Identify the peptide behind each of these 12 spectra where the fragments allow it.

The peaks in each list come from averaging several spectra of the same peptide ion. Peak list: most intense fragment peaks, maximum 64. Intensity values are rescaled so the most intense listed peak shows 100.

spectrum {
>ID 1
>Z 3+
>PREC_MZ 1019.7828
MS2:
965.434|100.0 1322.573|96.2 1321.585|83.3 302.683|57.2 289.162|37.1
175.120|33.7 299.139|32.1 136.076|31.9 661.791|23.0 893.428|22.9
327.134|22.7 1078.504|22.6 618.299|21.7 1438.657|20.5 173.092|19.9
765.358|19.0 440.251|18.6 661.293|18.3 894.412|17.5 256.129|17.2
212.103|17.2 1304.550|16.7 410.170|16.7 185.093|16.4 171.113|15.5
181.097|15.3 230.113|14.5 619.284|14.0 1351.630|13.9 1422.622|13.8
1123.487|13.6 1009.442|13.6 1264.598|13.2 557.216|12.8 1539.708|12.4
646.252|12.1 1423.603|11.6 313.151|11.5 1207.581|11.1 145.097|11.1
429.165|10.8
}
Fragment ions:
175.120: y1 +R
289.162: y3 +GG
618.299: y6 +TNN
765.358: y7 +F
893.428: y8 +Q
1123.487: y10 +DD
1321.585: y12 +PT
661.293: y12^2+
1422.622: y13 +T
173.092: b2 +AT
1304.550: y12-17
256.129: b3-18
646.252: b7-18
145.097: a2
313.151: int(NPT)
327.134: int(N[+0.9840]NP)
429.165: int(PTDD)
440.251: int(PTLQ)
557.216: int(PTDDQ)
661.791: y12^2+ 13C
1322.573: y12 13C
1423.603: y13 13C
Hits:
#1 ATTDSGMTTN[+0.9840]NPTLQTTPTDDQFTNNGGR, probability 35%
#2 ATTDSGMTTNNPTLQTTPTDDQFTNN[+0.9840]GGR, probability 25%
#3 ATTDSGMTTNN[+0.9840]PTLQTTPTDDQFTNNGGR, probability 25%

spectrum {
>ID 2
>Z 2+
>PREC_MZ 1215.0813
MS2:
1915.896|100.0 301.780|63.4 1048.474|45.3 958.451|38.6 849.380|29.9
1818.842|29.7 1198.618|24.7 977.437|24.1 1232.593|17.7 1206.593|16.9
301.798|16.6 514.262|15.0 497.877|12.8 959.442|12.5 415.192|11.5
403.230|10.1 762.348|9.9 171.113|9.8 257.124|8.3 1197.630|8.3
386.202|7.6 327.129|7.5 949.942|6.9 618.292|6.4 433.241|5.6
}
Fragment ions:
618.292: y6
762.348: y8 +GS
849.380: y9 +S
977.437: y10 +Q
1048.474: y11 +A
1232.593: y13 +AL
1818.842: y19
1915.896: y20 +P
958.451: y20^2+
171.113: b2 +AV
386.202: b4 +SQ
514.262: b5 +Q
949.942: y20-17^2+
257.124: int(QQ)
403.230: int(FALA)
Hits:
#1 AVSQQPPGGNNFALAQSGSGNSANR, probability 90%
Modifications: none | Intensity explained: 67% | Bonds covered: 10 of 24 | Stretches of unproven order: A1-V2, S3-Q4, P7-F12, A13-L14, G18-S19, G20-R25

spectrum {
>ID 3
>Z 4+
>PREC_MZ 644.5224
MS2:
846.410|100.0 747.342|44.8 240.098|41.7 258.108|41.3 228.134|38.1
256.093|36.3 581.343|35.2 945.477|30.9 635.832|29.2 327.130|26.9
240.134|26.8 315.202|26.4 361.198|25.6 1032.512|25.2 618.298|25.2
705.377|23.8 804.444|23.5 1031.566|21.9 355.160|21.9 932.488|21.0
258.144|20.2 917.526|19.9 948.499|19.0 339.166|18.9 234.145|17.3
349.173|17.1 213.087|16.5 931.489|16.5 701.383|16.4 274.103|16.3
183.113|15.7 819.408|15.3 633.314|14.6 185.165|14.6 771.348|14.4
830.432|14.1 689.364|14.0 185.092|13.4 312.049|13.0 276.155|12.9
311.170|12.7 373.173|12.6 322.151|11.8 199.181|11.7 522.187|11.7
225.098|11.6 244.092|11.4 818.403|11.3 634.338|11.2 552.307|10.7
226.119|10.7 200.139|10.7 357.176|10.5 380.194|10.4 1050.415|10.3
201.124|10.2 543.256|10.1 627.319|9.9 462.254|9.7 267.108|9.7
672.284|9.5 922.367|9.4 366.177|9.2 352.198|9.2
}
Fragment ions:
581.343: y5
Hits:
#1 AVPDN[+0.9840]GNYEHDYEGADDMPSHIK, probability 50%
#2 AVPDNGN[+0.9840]YEHDYEGADDMPSHIK, probability 10%

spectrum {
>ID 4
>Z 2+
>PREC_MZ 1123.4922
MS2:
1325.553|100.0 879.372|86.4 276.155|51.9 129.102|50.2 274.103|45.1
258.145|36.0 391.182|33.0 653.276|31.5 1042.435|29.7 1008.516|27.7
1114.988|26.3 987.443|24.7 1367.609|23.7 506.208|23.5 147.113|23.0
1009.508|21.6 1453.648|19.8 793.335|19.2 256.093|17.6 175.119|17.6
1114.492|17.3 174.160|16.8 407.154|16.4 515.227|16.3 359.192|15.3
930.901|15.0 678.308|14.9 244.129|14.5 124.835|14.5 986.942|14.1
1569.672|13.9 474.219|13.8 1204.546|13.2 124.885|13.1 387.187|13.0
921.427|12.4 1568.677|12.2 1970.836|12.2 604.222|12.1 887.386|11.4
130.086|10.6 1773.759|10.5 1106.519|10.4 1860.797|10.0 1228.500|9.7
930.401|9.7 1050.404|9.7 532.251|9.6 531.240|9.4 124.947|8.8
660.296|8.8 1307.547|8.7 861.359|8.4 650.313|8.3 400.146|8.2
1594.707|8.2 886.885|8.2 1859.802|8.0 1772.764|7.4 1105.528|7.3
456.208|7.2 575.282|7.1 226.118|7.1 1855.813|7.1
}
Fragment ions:
147.113: y1 +K
276.155: y2 +E
391.182: y3 +D
506.208: y4 +D
653.276: y5 +F
879.372: y7 +PE
1042.435: y8 +Y
1228.500: y10 +GE
1325.553: y11 +P
1453.648: y12 +K
1568.677: y13 +D
1772.764: y15 +GF
886.885: y15^2+
1859.802: y16 +S
930.401: y16^2+
986.942: y17^2+ +L
274.103: b3 +ASD
387.187: b4 +L
474.219: b5 +S
531.240: b6 +G
678.308: b7 +F
793.335: b8 +D
921.427: b9 +K
1204.546: b12 +PGE
1367.609: b13 +Y
1855.813: b17
1970.836: b18 +D
129.102: y1-18
130.086: y1-17
258.145: y2-18
861.359: y7-18
1307.547: y11-18
256.093: b3-18
456.208: b5-18
660.296: b7-18
359.192: a4
650.313: a7
1114.492: parent-18^2+
1114.988: parent-17^2+
244.129: int(DK)
407.154: int(SGFD)
604.222: int(PEFDD)
887.386: y15^2+ 13C
930.901: y16^2+ 13C
987.443: y17^2+ 13C
1569.672: y13 13C
1773.759: y15 13C
1860.797: y16 13C
Hits:
#1 ASDLSGFDKPGEYPEFDDEK, probability 99%
Modifications: none | Intensity explained: 83% | Bonds covered: 15 of 19 | Stretches of unproven order: A1-D3, G11-E12, P14-E15

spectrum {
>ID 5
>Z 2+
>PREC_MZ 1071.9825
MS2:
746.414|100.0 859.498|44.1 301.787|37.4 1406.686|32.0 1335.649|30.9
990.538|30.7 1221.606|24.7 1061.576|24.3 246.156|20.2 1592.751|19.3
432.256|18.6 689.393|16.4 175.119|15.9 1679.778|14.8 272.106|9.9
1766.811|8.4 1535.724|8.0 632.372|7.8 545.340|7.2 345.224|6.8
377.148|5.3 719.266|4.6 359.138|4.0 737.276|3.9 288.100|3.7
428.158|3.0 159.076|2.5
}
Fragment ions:
175.119: y1 +R
246.156: y2 +A
345.224: y3 +V
432.256: y4 +S
545.340: y5 +L
632.372: y6 +S
689.393: y7 +G
746.414: y8 +G
859.498: y9 +I
990.538: y10 +M
1061.576: y11 +A
1221.606: y12 +C[+57.0215]
1335.649: y13 +N
1406.686: y14 +A
1535.724: y15 +E
1592.751: y16 +G
1679.778: y17 +S
1766.811: y18 +S
159.076: b2 +AS
377.148: b4 +MS
737.276: b8
272.106: b3-18
359.138: b4-18
719.266: b8-18
Hits:
#1 ASMSSSGEANC[+57.0215]AMIGGSLSVAR, probability 99%
Modifications: carbamidomethylation on C11 | Intensity explained: 91% | Bonds covered: 19 of 21 | Stretches of unproven order: A1-S2, M3-S4

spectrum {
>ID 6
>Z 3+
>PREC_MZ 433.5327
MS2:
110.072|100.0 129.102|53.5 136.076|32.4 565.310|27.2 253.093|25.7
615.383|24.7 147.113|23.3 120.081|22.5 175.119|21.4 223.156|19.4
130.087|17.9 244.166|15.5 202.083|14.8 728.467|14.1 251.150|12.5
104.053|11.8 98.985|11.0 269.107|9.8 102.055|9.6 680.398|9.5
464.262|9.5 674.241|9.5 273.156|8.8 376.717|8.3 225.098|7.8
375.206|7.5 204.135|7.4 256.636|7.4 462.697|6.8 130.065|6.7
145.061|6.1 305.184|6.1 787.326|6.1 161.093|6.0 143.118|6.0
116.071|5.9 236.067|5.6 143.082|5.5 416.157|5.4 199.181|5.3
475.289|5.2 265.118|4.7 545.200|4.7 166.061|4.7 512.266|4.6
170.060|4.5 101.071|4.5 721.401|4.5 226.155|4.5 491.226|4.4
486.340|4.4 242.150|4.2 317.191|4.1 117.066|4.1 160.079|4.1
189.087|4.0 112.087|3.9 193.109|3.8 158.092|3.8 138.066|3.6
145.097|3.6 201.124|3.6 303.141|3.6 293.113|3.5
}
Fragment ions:
147.113: y1 +K
244.166: y2 +P
375.206: y3 +M
512.266: y4 +H
256.636: y4^2+
253.093: b2 +DH
416.157: b3 +Y
545.200: b4 +E
674.241: b5 +E
787.326: b6 +I
462.697: b7^2+ +H
129.102: y1-18
130.087: y1-17
226.155: y2-18
225.098: a2
223.156: int(IH-28)
251.150: int(IH)
265.118: int(YE-28)
269.107: int(HM)
293.113: int(YE)
102.055: immonium E
104.053: immonium M
110.072: immonium H
136.076: immonium Y
Hits:
#1 DHYEEIHMPK, probability 99%
Modifications: none | Intensity explained: 56% | Bonds covered: 8 of 9 | Stretches of unproven order: D1-H2

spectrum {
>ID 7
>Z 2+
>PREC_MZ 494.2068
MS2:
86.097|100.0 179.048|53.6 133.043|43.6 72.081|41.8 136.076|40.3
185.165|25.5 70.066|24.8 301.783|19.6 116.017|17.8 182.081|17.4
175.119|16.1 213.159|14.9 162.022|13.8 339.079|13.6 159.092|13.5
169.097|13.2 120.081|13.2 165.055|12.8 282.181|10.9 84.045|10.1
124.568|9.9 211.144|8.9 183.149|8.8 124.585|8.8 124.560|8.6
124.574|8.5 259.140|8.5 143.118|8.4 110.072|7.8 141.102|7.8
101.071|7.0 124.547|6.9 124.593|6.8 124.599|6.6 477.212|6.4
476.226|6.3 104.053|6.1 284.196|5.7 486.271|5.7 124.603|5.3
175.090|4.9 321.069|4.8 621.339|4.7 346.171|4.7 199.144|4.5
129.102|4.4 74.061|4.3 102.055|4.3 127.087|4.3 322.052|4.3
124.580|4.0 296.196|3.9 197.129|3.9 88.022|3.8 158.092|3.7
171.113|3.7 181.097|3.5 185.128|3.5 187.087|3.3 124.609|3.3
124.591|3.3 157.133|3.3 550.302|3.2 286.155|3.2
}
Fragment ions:
179.048: y1 +C[+57.0215]
339.079: y2 +C[+57.0215]
169.097: b2 +AP
282.181: b3 +L
486.271: b5 +FG
321.069: y2-18
141.102: a2
70.066: immonium P
86.097: immonium L/I
120.081: immonium F
133.043: immonium C(cam)
136.076: immonium Y
Hits:
#1 APLFGYC[+57.0215]C[+57.0215], probability 99%
Modifications: carbamidomethylation on C7 and carbamidomethylation on C8 | Intensity explained: 44% | Bonds covered: 5 of 7 | Stretches of unproven order: A1-P2, F4-G5

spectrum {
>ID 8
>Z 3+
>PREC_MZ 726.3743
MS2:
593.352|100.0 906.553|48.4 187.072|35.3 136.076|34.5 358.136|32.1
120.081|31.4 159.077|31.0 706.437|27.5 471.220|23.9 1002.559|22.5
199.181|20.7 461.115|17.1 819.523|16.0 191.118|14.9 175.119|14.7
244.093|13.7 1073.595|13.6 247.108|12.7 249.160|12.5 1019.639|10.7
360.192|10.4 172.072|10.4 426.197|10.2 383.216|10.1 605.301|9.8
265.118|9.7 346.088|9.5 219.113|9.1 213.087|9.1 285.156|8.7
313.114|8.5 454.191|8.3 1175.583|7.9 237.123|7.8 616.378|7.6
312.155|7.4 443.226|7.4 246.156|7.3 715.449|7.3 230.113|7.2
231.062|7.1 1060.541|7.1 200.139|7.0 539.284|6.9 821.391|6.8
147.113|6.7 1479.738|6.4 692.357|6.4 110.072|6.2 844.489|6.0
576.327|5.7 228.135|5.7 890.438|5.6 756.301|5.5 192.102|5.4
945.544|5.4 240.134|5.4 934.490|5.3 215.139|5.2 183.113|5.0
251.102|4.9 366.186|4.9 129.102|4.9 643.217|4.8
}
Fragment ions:
175.119: y1 +R
246.156: y2 +A
383.216: y3 +H
593.352: y5 +PL
706.437: y6 +L
819.523: y7 +L
906.553: y8 +S
1019.639: y9 +I
1479.738: y13
187.072: b2 +DA
244.093: b3 +G
366.186: y3-17
576.327: y5-17
454.191: b5-18
159.077: a2
231.062: int(DD)
346.088: int(DDD)
461.115: int(DDDD)
110.072: immonium H
Hits:
#1 DAGN[+0.9840]IIIDDDDISLLPLHAR, probability 99%
Modifications: deamidation on N4 | Intensity explained: 45% | Bonds covered: 11 of 19 | Stretches of unproven order: D1-A2, N4-I7, P16-L17

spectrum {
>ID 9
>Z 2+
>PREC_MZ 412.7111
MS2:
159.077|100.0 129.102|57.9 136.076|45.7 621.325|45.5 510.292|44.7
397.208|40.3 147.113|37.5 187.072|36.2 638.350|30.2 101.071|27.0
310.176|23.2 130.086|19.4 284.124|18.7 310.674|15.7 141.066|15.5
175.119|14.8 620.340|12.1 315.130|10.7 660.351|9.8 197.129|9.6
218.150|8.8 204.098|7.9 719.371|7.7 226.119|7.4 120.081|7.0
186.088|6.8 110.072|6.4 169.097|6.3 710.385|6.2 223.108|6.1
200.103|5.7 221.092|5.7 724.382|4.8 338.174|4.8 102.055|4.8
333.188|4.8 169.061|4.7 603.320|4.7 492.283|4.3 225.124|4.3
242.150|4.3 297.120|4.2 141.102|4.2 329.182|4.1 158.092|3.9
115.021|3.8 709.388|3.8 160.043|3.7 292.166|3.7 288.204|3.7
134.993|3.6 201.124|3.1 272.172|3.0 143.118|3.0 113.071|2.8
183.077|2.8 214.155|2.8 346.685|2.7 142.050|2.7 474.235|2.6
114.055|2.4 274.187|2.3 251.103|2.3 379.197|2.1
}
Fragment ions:
147.113: y1 +K
310.176: y2 +Y
397.208: y3 +S
510.292: y4 +L
638.350: y5 +Q
709.388: y6 +A
187.072: b2 +DA
315.130: b3 +Q
129.102: y1-18
130.086: y1-17
292.166: y2-18
379.197: y3-18
492.283: y4-18
620.340: y5-18
621.325: y5-17
310.674: y5-18^2+
346.685: y6-17^2+
169.061: b2-18
297.120: b3-18
159.077: a2
200.103: int(AQ)
201.124: int(LS)
214.155: int(QL-28)
223.108: int(SY-28)
242.150: int(QL)
251.103: int(SY)
329.182: int(QLS)
101.071: immonium Q
136.076: immonium Y
Hits:
#1 DAQLSYK, probability 99%
Modifications: none | Intensity explained: 74% | Bonds covered: 6 of 6 | Stretches of unproven order: none

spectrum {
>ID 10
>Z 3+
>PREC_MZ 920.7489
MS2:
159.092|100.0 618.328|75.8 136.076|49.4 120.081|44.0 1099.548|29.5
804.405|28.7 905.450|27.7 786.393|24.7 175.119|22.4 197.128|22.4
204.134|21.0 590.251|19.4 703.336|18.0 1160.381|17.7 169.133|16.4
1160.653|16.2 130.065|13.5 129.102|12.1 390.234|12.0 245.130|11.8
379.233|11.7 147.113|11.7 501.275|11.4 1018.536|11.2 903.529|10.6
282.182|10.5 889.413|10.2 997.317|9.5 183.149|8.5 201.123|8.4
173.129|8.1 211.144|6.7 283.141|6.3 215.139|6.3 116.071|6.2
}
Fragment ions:
147.113: y1 +K
204.134: y2 +G
390.234: y4 +SV
618.328: y6 +PM
804.405: y7 +W
905.450: y8 +T
1018.536: y9 +L
997.317: b10
1160.381: b11 +Y
129.102: y1-18
786.393: y7-18
169.133: int(PV-28)
173.129: int(LS-28)
197.128: int(PV)
201.123: int(LS)
215.139: int(LT)
120.081: immonium F
136.076: immonium Y
159.092: immonium W
Hits:
#1 DDGGDM[+15.9949]ADGFYPVLSWLTWPMSVGK, probability 90%
Modifications: oxidation on M6 | Intensity explained: 70% | Bonds covered: 9 of 24 | Stretches of unproven order: D1-F10, P12-W16, P20-M21, S22-V23

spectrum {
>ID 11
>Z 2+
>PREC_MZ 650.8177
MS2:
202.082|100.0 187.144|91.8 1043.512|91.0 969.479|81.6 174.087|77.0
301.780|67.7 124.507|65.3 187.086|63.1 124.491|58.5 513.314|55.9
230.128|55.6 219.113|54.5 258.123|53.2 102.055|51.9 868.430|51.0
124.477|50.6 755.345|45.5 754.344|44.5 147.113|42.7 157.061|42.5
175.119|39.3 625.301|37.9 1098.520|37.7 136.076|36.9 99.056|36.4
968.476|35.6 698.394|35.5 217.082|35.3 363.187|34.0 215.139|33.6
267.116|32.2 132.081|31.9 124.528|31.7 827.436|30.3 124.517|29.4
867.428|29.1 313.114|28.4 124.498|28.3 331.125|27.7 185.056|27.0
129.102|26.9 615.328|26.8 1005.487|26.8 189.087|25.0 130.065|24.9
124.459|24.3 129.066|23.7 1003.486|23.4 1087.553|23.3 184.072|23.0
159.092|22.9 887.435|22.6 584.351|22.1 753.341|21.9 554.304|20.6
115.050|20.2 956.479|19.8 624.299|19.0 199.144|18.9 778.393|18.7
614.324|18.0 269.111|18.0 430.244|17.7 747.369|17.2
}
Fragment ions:
175.119: y1 +R
513.314: y4 +PLQ
584.351: y5 +A
698.394: y6 +N
827.436: y7 +E
956.479: y8 +E
1043.512: y9 +S
258.123: b2 +AW
230.128: a2
102.055: immonium E
159.092: immonium W
Hits:
#1 AWSEENAPLQR, probability 99%
Modifications: none | Intensity explained: 20% | Bonds covered: 7 of 10 | Stretches of unproven order: A1-W2, P8-Q10

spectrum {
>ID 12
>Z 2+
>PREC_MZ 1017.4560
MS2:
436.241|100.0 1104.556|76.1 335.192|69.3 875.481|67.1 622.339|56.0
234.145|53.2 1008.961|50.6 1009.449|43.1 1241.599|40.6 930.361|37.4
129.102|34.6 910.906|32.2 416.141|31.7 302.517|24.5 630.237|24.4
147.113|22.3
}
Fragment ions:
147.113: y1 +K
234.145: y2 +S
335.192: y3 +T
436.241: y4 +T
622.339: y6 +SV
875.481: y9 +GPV
1104.556: y12 +GGD
1241.599: y13 +H
630.237: b6
930.361: b8 +YH
129.102: y1-18
Hits:
#1 DIGDNDYHGGDGPVSVTTSK, probability 90%
Modifications: none | Intensity explained: 76% | Bonds covered: 9 of 19 | Stretches of unproven order: D1-D6, G9-D11, G12-V14, S15-V16

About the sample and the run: Sample from Escherichia coli. For these spectra the fragmentation method was HCD.